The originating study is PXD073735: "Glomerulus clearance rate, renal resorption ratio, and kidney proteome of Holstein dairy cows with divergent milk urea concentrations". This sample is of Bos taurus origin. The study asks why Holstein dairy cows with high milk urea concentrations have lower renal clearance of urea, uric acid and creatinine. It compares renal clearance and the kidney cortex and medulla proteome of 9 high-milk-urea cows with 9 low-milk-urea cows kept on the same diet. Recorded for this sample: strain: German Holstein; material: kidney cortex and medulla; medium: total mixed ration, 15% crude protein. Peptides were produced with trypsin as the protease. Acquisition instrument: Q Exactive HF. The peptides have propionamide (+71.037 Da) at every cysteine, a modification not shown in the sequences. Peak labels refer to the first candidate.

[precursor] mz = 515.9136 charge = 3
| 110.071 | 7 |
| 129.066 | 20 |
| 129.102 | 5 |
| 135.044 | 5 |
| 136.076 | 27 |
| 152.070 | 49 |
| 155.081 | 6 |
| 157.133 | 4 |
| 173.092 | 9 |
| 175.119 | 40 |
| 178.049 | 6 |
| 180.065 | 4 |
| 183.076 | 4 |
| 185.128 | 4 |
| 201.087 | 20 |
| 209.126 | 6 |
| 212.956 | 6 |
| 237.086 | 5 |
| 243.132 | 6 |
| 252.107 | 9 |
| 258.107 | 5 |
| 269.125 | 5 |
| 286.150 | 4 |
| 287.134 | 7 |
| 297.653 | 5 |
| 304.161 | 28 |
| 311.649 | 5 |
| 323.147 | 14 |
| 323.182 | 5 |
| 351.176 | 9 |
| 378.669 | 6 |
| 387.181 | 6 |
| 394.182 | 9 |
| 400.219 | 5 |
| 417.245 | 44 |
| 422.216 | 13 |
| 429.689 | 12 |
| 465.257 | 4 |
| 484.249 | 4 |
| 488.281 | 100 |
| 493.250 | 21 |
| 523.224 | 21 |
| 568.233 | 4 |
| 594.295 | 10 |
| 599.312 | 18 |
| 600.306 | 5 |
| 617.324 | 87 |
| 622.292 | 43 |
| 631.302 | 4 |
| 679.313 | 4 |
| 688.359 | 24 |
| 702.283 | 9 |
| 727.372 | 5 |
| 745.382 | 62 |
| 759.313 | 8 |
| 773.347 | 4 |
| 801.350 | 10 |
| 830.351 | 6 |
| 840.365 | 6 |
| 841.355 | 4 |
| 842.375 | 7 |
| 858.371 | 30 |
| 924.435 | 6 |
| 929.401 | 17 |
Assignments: none made
Interpretation: not identified
Neutral mass: 1544.719 Da